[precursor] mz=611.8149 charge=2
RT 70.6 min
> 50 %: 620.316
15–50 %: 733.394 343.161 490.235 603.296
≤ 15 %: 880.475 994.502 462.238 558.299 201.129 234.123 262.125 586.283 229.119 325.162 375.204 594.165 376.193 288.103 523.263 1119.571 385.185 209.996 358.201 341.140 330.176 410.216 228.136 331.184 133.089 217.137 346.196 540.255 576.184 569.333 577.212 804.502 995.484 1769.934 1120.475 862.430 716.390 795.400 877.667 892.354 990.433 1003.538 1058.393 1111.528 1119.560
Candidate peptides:
1. DLNFIPFGSGR (near certain, 99%)
Modifications: none; Molecular formula: C56H83N15O16; Theoretical neutral mass: 1221.6142 Da; Precursor error: +0.8 ppm; Explained intensity: 71%; Bonds covered: 6 of 10; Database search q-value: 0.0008; Order not shown by the fragments: D1-L2, G8-R11
Fragment ions: int(LN) at 228.136, b2 at 229.119, b3 at 343.161, y7-H2O++ at 358.201, int(LNF) at 375.204, y4 at 376.193, a4 at 462.238, b4 at 490.235, y5 at 523.263, b5-NH3 at 586.283, precursor-NH3++ at 603.296, y6 at 620.316, y7 at 733.394, y8 at 880.475, y9 at 994.502

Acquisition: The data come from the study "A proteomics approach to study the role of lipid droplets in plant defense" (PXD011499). The sample was sourced from Arabidopsis thaliana. Sample conditions: material: leaf lipid droplets. Proteolysis was carried out with trypsin. Acquisition instrument: TripleTOF 5600.